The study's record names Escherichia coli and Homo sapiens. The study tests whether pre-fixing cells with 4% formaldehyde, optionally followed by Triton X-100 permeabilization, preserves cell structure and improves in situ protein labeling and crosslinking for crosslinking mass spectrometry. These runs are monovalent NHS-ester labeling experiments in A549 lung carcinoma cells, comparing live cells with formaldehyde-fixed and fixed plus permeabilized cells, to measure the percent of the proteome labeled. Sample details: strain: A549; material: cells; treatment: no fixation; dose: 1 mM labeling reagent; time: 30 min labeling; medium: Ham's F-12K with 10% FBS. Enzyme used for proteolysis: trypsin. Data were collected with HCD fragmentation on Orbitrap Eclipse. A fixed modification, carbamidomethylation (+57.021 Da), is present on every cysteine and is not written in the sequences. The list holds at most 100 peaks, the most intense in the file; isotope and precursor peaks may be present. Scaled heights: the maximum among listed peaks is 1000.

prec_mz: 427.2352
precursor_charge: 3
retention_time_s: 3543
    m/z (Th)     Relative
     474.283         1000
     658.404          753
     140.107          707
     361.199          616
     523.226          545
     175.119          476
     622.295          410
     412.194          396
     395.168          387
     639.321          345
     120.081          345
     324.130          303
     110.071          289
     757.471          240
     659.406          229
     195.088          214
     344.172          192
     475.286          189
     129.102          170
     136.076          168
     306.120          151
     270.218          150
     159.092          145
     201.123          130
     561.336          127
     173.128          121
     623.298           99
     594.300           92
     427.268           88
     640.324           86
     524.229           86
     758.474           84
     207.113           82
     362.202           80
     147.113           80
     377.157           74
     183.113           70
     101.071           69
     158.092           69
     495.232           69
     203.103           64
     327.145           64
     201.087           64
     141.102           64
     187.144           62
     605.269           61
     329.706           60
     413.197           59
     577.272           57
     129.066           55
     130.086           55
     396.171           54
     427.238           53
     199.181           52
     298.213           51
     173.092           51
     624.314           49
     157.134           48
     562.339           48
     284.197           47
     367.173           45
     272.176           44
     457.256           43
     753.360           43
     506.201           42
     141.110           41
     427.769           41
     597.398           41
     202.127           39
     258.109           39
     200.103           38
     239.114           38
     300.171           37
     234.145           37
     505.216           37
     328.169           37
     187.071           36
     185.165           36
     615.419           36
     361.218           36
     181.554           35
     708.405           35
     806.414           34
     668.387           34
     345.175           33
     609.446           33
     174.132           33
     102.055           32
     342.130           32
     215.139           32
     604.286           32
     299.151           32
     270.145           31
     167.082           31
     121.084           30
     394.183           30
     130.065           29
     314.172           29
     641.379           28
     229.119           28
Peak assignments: y1 +R 175.119; y2 +W 361.199; y3 +I 474.283; y4 +K(+56.03) 658.404; y4++ 329.706; y5 +V 757.471; b2 +HG 195.088; b3 +E 324.130; b4 +A 395.168; b5 +Q 523.226; b6 +V 622.295; b7 +K(+56.03) 806.414; y1-NH3 158.092; y2-NH3 344.172; y3-NH3 457.256; y4-NH3 641.379; b3-H2O 306.120; b4-H2O 377.157; b5-H2O 505.216; b5-NH3 506.201; b6-H2O 604.286; b6-NH3 605.269; a4 367.173; a5 495.232; a6 594.300; parent+++ 427.238; int(EA-CO) 173.092; int(GE) 187.071; int(AQ) 200.103; int(EA) 201.087; int(GEA) 258.109; int(K(+56.03)I-CO) 270.218; int(IW-CO) 272.176; int(VK(+56.03)) 284.197; int(K(+56.03)I) 298.213; int(IW) 300.171; imm Q 101.071; imm E 102.055; imm H 110.071; imm W 159.092; y2-NH3 isotope 345.175; y2 isotope 362.202; b4 isotope 396.171; y3 isotope 475.286; b5 isotope 524.229; b6 isotope 623.298; y4 isotope 659.406; y5 isotope 758.474
ID: HGEAQVK(+56.03)IWR
Reliability: 90%